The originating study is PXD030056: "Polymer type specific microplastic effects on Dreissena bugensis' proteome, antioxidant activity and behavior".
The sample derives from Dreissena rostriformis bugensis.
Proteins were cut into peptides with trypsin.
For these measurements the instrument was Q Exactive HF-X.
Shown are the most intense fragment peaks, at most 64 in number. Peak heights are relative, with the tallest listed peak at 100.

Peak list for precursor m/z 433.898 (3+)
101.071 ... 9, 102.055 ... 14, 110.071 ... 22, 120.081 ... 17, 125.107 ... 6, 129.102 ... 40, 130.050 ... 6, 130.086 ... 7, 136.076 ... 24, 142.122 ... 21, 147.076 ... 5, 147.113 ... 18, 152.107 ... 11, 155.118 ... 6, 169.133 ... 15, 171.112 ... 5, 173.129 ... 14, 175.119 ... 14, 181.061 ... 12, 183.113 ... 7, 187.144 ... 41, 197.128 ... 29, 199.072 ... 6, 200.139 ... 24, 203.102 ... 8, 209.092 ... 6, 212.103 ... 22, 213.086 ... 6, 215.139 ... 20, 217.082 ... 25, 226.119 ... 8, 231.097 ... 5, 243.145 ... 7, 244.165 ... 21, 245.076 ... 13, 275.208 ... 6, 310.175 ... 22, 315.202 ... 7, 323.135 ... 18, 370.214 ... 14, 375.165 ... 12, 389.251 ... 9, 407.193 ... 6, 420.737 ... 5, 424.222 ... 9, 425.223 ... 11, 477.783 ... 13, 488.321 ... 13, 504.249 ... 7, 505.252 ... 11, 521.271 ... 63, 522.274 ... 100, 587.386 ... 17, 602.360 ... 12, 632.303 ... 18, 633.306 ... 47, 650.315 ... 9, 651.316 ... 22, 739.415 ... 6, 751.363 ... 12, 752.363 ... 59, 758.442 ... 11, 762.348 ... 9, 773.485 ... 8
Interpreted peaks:
147.11  y1
244.17  y2
315.20  y3
758.44  y7
477.78  y9++
245.08  b2
129.10  y1-H2O
130.09  y1-NH3
217.08  a2
102.06  immonium E
Peptide: DETPVDKTVAPK (prob. 0.90)
Calculated monoisotopic mass: 1298.6718 Da
Intensity explained: 16%
Bond coverage: 6 of 11
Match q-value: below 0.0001
Source protein: NADH dehydrogenase [ubiquinone] 1 alpha subcomplex subunit 12 (DPMN_016605, A0A9D4S7C3)
Measured neutral mass: 1298.672 Da
Probably mixed in: NLGDQSVVVNKK (3+, m/z 434.25): y2 275.21, y3 389.25, y4 488.32, y5 587.39, y7 773.49